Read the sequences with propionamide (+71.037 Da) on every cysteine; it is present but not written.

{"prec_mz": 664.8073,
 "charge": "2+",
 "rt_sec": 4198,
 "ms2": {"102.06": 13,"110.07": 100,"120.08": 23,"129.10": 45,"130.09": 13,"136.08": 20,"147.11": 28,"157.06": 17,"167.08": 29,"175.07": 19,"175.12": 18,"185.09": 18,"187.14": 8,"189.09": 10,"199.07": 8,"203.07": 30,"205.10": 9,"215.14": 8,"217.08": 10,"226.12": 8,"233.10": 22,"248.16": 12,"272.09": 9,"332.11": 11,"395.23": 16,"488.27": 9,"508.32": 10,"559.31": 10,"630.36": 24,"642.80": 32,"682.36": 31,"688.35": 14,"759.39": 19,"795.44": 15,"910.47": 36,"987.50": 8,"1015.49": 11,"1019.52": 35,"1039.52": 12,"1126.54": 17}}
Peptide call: SDSEDICLFTK
Match probability: 99%
Formula: C56H89N13O22S; Theoretical neutral mass: 1327.5966 Da; Precursor error: +2.6 ppm; Share of listed intensity explained: 43%; Cleavages seen: 9 of 10; Source protein: Ribosomal L1 domain-containing protein 1 (RSL1D1, O76021); Residues: 90-100; Observed mass: 1327.600 Da; Order not fixed by the main ion series: S1-D2
Annotation: 147.11 (y(1)) | 248.16 (y(2)) | 395.23 (y(3)) | 508.32 (y(4)) | 682.36 (y(5)) | 795.44 (y(6)) | 910.47 (y(7)) | 1039.52 (y(8)) | 1126.54 (y(9)) | 203.07 (b(2)) | 129.10 (y(1)-H2O) | 130.09 (y(1)-NH3) | 272.09 (b(3)-H2O) | 175.07 (a(2)) | 332.11 (DSE internal) | 102.06 (imm. E) | 120.08 (imm. F)

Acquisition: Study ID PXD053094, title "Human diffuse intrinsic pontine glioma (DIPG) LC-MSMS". Sample from Homo sapiens. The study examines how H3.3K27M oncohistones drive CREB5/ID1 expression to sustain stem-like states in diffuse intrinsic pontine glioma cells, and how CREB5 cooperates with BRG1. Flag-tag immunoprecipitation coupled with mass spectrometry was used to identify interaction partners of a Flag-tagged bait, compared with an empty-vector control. Recorded for this sample: material: anti-Flag immunoprecipitate from whole-cell lysate; extract: Flag affinity pull-down, SDS-PAGE gel bands. Proteins were subjected to digestion with trypsin. Mass spectrometer Q Exactive HF, fragmentation HCD.